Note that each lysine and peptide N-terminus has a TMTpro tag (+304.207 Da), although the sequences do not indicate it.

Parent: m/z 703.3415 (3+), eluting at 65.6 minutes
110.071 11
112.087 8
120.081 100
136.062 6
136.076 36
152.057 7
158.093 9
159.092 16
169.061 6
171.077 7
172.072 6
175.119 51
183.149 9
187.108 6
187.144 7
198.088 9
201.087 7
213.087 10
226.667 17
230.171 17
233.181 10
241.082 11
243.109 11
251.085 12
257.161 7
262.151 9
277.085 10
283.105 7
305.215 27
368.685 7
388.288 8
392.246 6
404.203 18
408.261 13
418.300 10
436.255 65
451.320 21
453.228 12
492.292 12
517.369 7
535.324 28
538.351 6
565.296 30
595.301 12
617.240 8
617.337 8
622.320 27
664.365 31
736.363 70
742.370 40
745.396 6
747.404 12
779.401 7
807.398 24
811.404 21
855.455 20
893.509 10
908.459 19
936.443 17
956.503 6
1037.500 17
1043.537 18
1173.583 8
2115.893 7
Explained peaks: 175.119 y1 +R; 492.292 y4 +FAV; 595.301 y5 +C; 742.370 y6 +F; 855.455 y7 +L; 956.503 y8 +T; 1043.537 y9 +S; 436.255 b1 +M; 565.296 b2 +E; 622.320 b3 +G; 736.363 b4 +N; 807.398 b5 +A; 936.443 b6 +E; 158.093 y1-NH3; 257.161 y2-NH3; 408.261 a1; 779.401 a5; 172.072 int GN; 201.087 int AE; 243.109 int GNA; 251.085 int FC; 112.087 immonium R-NH3; 120.081 immonium F; 305.215 intact tag
Putative IDs:
- MEGNAEESTLFCFAVR (99%)
PTMs: only the fixed ones | Calculated mass: 2107.0039 Da | Error: -0.6 ppm | Explained intensity: 55% | Cleavages seen: 13 of 15 | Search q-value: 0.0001 | Protein match: Clathrin heavy chain 1 (CLTC, Q00610) | Protein positions: 206-221 | Measured neutral mass: 2107.003 Da | Residues the ladder does not order: F13-V15

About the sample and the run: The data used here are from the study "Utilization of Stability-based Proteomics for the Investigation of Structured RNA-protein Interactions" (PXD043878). Source species: Homo sapiens. Digestion: trypsin. MS instrument: Orbitrap Exploris 480 | fragmentation: HCD.